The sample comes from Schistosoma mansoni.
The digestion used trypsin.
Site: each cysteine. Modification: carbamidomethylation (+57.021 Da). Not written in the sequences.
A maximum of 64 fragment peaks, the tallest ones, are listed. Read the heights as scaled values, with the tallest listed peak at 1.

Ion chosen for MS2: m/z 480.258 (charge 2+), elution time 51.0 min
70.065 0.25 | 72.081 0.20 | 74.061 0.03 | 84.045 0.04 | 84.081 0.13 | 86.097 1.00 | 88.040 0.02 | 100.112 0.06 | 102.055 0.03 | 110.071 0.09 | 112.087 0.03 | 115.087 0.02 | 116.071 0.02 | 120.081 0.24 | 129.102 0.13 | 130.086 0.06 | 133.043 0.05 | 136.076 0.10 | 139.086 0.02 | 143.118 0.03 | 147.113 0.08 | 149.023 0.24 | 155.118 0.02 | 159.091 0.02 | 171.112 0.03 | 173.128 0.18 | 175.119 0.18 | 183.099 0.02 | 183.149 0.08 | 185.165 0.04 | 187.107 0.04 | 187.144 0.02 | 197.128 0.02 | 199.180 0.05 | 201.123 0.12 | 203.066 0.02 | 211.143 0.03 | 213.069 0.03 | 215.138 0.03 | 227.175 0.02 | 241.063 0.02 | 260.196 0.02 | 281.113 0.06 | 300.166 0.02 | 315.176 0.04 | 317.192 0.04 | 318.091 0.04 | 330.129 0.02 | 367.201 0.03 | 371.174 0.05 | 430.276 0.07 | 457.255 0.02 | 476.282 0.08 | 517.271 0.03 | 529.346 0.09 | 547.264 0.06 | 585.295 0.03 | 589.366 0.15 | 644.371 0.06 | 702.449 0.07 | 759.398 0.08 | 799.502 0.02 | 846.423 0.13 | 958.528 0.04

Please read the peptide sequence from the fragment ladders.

The precursor at m/z 480.258 with charge 2+ has a neutral mass of 958.501 Da.

Reading the y ions from the C-terminus, with water plus a proton (19.018) as the start:
y1 175.119: +156.101 = R
y3 317.192: +142.073 = tentatively A + A
y4 430.276: +113.084 = L/I
y5 529.346: +99.070 = V
y6 644.371: +115.025 = D
y7 759.398: +115.027 = D
y8 846.423: +87.025 = S
MH+ - last y ion: 113.09 = L/I

Together the steps give LSDDVL{142.073}R, with each open stretch written as its mass. Mass does not tell L from I, so L stands for either.

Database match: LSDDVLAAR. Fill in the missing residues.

AA weighs 142.074, for the gap of 142.073.
Whole peptide: calculated 958.508 Da, measured 958.501.

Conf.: high
Fragment annotation: 175.119 [y1], 317.192 [y3], 430.276 [y4], 529.346 [y5], 644.371 [y6], 759.398 [y7], 846.423 [y8], 201.123 [b2], 300.166 [y3-NH3], 173.128 [a2], 203.066 [int. SD], 318.091 [int. SDD], 330.129 [int. DDV], 72.081 [immonium V], 86.097 [immonium L/I], 88.040 [immonium D], 112.087 [immonium R-NH3]